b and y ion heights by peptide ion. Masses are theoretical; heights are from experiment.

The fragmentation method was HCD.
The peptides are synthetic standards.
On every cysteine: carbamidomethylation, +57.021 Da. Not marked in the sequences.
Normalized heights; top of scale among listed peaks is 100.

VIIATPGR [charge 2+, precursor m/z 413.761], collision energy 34
BEGIN PEAKS
175.119;100 = y1
213.160;7 = b2
232.140;37 = y2
329.193;20 = y3
430.241;18 = y4
501.278;67 = y5
END PEAKS

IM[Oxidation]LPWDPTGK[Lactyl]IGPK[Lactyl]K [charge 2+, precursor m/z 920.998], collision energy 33
BEGIN PEAKS
147.113;6 = y1
261.127;93 = b2
347.229;3 = y2
374.211;27 = b3
444.282;15 = y3
501.303;41 = y4
535.316;5 = y9++
614.387;20 = y5
657.343;4 = b5
734.396;20 = y12++
772.370;2 = b6
790.938;8 = y13++
814.503;3 = y6
871.525;10 = y7
972.572;5 = y8
1069.625;100 = y9
1184.652;28 = y10
1370.731;11 = y11
1467.784;49 = y12
1580.868;8 = y13
END PEAKS

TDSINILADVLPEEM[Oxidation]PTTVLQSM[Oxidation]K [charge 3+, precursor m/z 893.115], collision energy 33
BEGIN PEAKS
147.113;22 = y1
217.082;14 = b2
304.114;10 = b3
381.180;26 = y3
531.241;41 = b5
584.291;9 = y10++
622.323;24 = y5
644.325;18 = b6
721.391;12 = y6
761.860;29 = y13++
818.402;9 = y14++
943.473;11 = b9
1020.539;57 = y9
1042.542;13 = b10
1155.626;100 = b11
1522.713;21 = y13
END PEAKS